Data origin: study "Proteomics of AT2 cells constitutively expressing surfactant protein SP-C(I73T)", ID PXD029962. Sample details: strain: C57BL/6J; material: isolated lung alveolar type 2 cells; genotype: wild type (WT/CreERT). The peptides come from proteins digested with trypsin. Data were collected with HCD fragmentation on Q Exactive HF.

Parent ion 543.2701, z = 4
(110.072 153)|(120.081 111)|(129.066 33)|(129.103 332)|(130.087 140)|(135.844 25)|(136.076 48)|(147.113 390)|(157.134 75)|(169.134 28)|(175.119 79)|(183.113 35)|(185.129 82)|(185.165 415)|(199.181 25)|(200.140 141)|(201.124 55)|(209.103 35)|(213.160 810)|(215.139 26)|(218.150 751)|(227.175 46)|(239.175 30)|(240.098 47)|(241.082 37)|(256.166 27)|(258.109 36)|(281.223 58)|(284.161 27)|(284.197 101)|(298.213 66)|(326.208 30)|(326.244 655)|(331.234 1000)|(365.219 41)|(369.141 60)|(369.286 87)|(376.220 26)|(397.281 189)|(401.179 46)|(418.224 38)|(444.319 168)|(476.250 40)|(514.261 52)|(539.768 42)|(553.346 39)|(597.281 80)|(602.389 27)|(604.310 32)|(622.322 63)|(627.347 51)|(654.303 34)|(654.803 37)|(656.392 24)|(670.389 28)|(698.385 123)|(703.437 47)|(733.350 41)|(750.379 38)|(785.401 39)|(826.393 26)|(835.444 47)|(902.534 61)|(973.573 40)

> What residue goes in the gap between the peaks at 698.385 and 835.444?
Gap of 137.059 observed, consistent with residue mass 137.059 for histidine (H).

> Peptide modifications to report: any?
The answer is no.

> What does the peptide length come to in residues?
18 residues long.

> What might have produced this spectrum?
ERDILAHENDNLQEQFAK (99%)

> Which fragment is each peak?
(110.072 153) [immonium H]|(120.081 111) [immonium F]|(129.066 33) [none]|(129.103 332) [y1-H2O]|(130.087 140) [y1-NH3]|(135.844 25) [none]|(136.076 48) [none]|(147.113 390) [y1]|(157.134 75) [none]|(169.134 28) [none]|(175.119 79) [none]|(183.113 35) [y3²⁺]|(185.129 82) [none]|(185.165 415) [none]|(199.181 25) [none]|(200.140 141) [y2-H2O]|(201.124 55) [y2-NH3]|(209.103 35) [none]|(213.160 810) [none]|(215.139 26) [none]|(218.150 751) [y2]|(227.175 46) [none]|(239.175 30) [none]|(240.098 47) [none]|(241.082 37) [none]|(256.166 27) [none]|(258.109 36) [none]|(281.223 58) [none]|(284.161 27) [none]|(284.197 101) [none]|(298.213 66) [int. ILA]|(326.208 30) [none]|(326.244 655) [none]|(331.234 1000) [none]|(365.219 41) [y3]|(369.141 60) [none]|(369.286 87) [none]|(376.220 26) [none]|(397.281 189) [none]|(401.179 46) [b3]|(418.224 38) [b7²⁺]|(444.319 168) [none]|(476.250 40) [y4-NH3]|(514.261 52) [b4]|(539.768 42) [b9²⁺]|(553.346 39) [none]|(597.281 80) [b10²⁺]|(602.389 27) [none]|(604.310 32) [y5-H2O]|(622.322 63) [y5]|(627.347 51) [b5]|(654.303 34) [b11²⁺]|(654.803 37) [b11²⁺ iso1]|(656.392 24) [none]|(670.389 28) [a6]|(698.385 123) [b6]|(703.437 47) [none]|(733.350 41) [y6-NH3]|(750.379 38) [y6]|(785.401 39) [none]|(826.393 26) [none]|(835.444 47) [b7]|(902.534 61) [none]|(973.573 40) [none]
Apparently also in the isolation window: IAAQTLLGTAK, 2+, precursor 543.83. Ions: b2 at 185.129, b3 at 256.166, y4 at 376.220, y6 at 602.389, y7 at 703.437, y9 at 902.534, y10 at 973.573